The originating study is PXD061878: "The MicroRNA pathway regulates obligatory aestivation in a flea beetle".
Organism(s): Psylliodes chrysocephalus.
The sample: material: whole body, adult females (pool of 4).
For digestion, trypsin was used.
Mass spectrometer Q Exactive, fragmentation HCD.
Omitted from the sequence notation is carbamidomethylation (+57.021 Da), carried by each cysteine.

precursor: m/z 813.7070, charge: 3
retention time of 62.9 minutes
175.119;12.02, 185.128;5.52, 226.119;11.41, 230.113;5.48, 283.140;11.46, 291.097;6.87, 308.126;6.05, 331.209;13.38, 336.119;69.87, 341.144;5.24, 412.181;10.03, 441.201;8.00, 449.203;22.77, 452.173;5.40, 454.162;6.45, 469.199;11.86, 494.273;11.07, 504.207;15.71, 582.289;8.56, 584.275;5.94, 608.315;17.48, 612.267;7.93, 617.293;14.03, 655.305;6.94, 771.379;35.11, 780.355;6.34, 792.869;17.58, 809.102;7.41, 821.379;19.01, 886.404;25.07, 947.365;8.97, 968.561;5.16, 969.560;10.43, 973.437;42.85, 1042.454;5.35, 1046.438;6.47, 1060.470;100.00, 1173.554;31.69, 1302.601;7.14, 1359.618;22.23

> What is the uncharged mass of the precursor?
2438.099 Da = 3 × (m/z − 1.00728).

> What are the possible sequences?
1. DGYLYSVGPQGEISSDYNYGVR, 99%

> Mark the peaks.
175.119  y1+
331.209  y3+
494.273  y4+
608.315  y5+
771.379  y6+
886.404  y7+
973.437  y8+
1060.470  y9+
1173.554  y10+
1302.601  y11+
1359.618  y12+
792.869  y14++
821.379  y15++
336.119  b3+
449.203  b4+
612.267  b5+
1042.454  y9-H2O+
780.355  b7-H2O+
308.126  a3+
584.275  a5+
226.119  int PQ
283.140  int GPQ
412.181  int PQGE